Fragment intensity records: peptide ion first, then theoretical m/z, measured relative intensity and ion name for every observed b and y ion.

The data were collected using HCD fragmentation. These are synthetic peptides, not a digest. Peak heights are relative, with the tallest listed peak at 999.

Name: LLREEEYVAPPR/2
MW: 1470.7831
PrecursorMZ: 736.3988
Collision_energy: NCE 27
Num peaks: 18
175.119 130 y1
227.175 80 b2
272.172 50 y2
369.224 779 y3
383.277 240 b3
440.262 300 y4
512.319 110 b4
539.330 140 y5
641.362 300 b5
679.857 100 y11(2+)
702.393 659 y6
770.404 619 b6
831.436 260 y7
960.479 110 y8
1032.536 240 b8
1089.521 340 y9
1103.573 999 b9
1297.679 80 b11

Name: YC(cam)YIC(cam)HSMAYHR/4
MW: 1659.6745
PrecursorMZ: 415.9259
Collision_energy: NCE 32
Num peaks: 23
156.593 70 y2(2+)
175.119 500 y1
238.124 60 y3(2+)
273.643 60 y4(2+)
312.178 420 y2
324.101 390 b2
339.163 20 y5(2+)
354.485 50 y8(3+)
382.679 40 y6(2+)
392.180 40 y9(3+)
446.534 20 y10(3+)
451.208 549 y7(2+)
475.241 460 y3
487.165 60 b3
492.689 30 b7(2+)
531.224 629 y8(2+)
546.278 669 y4
587.766 300 y9(2+)
669.298 90 y10(2+)
677.319 420 y5
764.351 999 y6
901.410 330 y7
1061.440 90 y8

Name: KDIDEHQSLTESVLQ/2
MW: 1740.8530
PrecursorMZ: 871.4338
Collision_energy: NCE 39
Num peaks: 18
147.076 999 y1
244.129 170 b2
260.160 380 y2
357.213 60 b3
433.704 100 b7(2+)
472.240 80 b4
477.220 200 b8(2+)
533.762 70 b9(2+)
584.286 60 b10(2+)
601.283 60 b5
648.807 50 b11(2+)
692.323 50 b12(2+)
693.331 40 y12(2+)
738.342 220 b6
866.400 140 b7
953.432 70 b8
1066.516 90 b9
1296.607 30 b11

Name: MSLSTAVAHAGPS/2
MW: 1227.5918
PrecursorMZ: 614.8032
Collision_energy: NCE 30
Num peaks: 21
106.050 20 y1
203.103 999 y2
219.080 350 b2
260.124 50 y3
331.161 40 y4
332.164 100 b3
405.709 20 y9(2+)
419.196 60 b4
449.225 10 y10(2+)
468.220 210 y5
505.767 20 y11(2+)
539.257 230 y6
591.281 20 b6
638.326 320 y7
709.363 270 y8
810.410 280 y9
897.442 460 y10
898.445 160 b9
969.482 10 b10
1010.527 140 y11
1097.559 110 y12

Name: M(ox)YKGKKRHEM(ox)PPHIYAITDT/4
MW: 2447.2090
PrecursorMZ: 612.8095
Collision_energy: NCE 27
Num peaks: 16
120.066 367 y1
235.092 202 y2
336.140 38 y3
551.610 253 b13(3+)
587.811 38 b9(2+)
589.305 215 b14(3+)
643.659 367 b15(3+)
661.329 38 b10(2+)
667.338 999 b16(3+)
705.033 215 b17(3+)
738.715 114 b18(3+)
777.057 329 b19(3+)
826.911 114 b13(2+)
883.453 63 b14(2+)
964.985 25 b15(2+)
1000.503 38 b16(2+)

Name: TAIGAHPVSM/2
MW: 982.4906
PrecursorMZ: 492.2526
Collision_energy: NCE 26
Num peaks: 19
150.058 120 y1
173.092 619 b2
237.090 190 y2
286.176 90 b3
343.198 20 b4
374.211 20 b8(2+)
406.210 290 y8(2+)
417.727 20 b9(2+)
433.212 140 y4
441.729 20 y9(2+)
551.294 60 b6
570.270 50 y5
641.308 60 y6
648.346 10 b7
698.329 809 y7
747.415 140 b8
811.413 999 y8
834.447 90 b9
882.450 80 y9